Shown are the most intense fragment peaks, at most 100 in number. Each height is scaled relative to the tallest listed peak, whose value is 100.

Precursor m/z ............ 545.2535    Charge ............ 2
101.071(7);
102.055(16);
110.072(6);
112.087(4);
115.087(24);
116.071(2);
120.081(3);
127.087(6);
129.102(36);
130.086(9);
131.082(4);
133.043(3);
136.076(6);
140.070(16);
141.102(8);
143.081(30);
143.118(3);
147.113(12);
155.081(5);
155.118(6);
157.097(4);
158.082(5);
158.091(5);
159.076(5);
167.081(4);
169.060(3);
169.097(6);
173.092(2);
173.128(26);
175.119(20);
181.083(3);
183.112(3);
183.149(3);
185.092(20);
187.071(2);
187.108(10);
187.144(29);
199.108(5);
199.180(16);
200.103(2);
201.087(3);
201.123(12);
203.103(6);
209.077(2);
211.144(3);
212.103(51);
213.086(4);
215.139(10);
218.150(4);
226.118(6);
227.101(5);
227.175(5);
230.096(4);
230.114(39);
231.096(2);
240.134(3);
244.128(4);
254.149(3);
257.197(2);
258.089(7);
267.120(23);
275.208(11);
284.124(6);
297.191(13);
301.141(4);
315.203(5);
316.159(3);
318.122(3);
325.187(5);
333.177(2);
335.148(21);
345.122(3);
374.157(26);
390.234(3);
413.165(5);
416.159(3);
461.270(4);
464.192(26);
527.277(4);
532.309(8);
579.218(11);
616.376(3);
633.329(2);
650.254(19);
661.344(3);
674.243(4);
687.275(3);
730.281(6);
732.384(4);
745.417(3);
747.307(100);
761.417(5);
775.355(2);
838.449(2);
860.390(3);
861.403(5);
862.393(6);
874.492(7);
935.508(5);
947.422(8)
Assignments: y6 = 747.307; b3-H2O = 212.103; b3 = 230.114; b2 = 143.081; int(SL-CO) = 173.128; y3 = 464.192; y6++ = 374.157; a2 = 115.087; y2 = 335.148; y1 = 175.119; y5 = 650.254; imm E = 102.055; int(SL) = 201.123; y4 = 579.218; int(PA-CO) = 141.102; y8 = 947.422; y6-NH3 = 730.281; int(PA) = 169.097; int(PAD) = 284.124; y1-NH3 = 158.091; int(AS) = 159.076; b4-H2O = 325.187; int(PADE) = 413.165; int(AS-CO) = 131.082; imm R-NH3 = 112.087; y2-NH3 = 318.122; imm C(cam) = 133.043; int(LP-CO) = 183.149; y7 = 860.390; int(SL-H2O) = 183.112; int(LP) = 211.144; int(AD) = 187.071
Top candidate: AASLPADEC[Carbamidomethyl]R
Confidence in the match: 0.99
Mods: carbamidomethylation on C9 | Formula: C43H72N14O17S | Calculated monoisotopic mass: 1088.4921 Da | Bonds covered: 8 of 9 | Measured neutral mass: 1088.492 Da | Stretches of unproven order: none

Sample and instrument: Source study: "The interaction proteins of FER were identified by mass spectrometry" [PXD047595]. This one is from Arabidopsis thaliana. Proteolysis: trypsin. Precursors were fragmented using HCD; instrument: Q Exactive Plus.